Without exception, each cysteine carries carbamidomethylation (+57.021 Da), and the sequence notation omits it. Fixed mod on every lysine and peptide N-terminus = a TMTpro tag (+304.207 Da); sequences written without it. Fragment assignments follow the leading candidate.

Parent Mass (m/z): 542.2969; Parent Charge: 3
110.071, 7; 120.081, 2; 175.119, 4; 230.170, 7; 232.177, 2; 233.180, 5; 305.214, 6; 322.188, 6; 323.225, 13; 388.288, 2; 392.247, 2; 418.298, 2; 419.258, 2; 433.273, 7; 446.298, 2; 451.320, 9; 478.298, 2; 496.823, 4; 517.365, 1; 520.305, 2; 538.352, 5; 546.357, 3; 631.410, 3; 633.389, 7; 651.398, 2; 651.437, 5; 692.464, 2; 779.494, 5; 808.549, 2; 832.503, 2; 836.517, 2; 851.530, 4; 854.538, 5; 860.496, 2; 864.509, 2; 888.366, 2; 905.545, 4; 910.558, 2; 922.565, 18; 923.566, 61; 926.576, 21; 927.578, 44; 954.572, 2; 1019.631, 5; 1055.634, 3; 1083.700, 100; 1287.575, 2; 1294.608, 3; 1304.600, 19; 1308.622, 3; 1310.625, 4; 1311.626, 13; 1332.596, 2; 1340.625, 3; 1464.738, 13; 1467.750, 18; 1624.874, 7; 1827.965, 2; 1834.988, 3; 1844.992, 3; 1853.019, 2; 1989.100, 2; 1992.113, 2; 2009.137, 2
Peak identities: 175.12: y1 +R, 322.19: y2 +F, 888.37: y6, 1624.87: p, 120.08: Imm-F, 305.21: cleaved tag
Interpretation: KNYCEFR - moderate

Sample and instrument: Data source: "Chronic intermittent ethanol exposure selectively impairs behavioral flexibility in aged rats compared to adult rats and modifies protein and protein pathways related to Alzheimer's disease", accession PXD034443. Sample: Rattus norvegicus. Recorded for this sample: material: hippocampus; time: aged (70 weeks old at start); tmt mix: ethanol gavage and water gavage rats; fraction: 10. enzyme=trypsin. Recorded on Q Exactive HF.